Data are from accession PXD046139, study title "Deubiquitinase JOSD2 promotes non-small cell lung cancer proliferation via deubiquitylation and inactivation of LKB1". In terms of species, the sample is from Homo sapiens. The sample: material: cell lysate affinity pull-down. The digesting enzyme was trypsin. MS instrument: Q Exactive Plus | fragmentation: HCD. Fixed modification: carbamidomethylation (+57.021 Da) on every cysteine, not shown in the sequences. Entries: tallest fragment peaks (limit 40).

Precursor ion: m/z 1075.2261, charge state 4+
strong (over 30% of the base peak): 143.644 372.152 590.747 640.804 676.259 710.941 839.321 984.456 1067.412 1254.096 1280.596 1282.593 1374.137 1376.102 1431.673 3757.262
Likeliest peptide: M[Oxidation]HNYNYGGNLQENPSGPSLMHGQTWTSPAQGPGYSQGYR (60%)
Precursor neutral mass: 4296.875 Da
Matched peaks:
y9: 984.46
y26^2: 1374.14
y12^2: 640.80
y12: 1280.60
b10^2: 590.75
b5: 676.26
b9: 1067.41
b6: 839.32
internal QEN: 372.15